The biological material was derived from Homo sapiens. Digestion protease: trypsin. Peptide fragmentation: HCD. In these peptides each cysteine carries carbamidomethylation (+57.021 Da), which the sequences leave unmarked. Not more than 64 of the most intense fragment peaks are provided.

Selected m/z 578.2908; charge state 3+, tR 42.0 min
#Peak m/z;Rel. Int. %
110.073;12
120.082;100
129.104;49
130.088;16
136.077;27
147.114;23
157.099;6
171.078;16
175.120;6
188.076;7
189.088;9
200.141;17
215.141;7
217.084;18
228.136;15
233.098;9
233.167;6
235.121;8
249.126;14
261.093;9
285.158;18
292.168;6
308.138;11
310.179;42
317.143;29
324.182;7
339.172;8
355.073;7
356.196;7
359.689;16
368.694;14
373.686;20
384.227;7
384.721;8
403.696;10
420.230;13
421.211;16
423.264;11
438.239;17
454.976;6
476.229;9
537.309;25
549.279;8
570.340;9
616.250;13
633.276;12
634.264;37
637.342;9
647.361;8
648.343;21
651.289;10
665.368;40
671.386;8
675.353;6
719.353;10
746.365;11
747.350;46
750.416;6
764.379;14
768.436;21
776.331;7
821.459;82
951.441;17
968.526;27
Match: QSPHSNLFGVQVQYK picked at isotope +1
Confidence: highly likely, 90%
Next best: -
PTMs: none
Calculated mass: 1730.8740 Da
Bond coverage: 8 of 14
Protein's organism: Homo sapiens
Order not fixed by the main ion series: Q1-N6, G9-V10
Fragment matches: 147.114 is y1 | 310.179 is y2 | 438.239 is y3 | 537.309 is y4 | 665.368 is y5 | 821.459 is y7 | 968.526 is y8 | 651.289 is b6 | 764.379 is b7 | 129.104 is y1-H2O | 130.088 is y1-NH3 | 292.168 is y2-H2O | 420.230 is y3-H2O | 421.211 is y3-NH3 | 648.343 is y5-NH3 | 633.276 is b6-H2O | 634.264 is b6-NH3 | 317.143 is b6-H2O^2 | 746.365 is b7-H2O | 747.350 is b7-NH3 | 373.686 is b7-H2O^2 | 951.441 is b9-NH3 | 476.229 is b9-NH3^2 | 285.158 is a3 | 157.099 is GV internal | 200.141 is NL-CO internal | 228.136 is NL internal | 235.121 is PH internal | 356.196 is QVQ internal | 384.227 is GVQV internal | 110.073 is imm. H | 120.082 is imm. F | 136.077 is imm. Y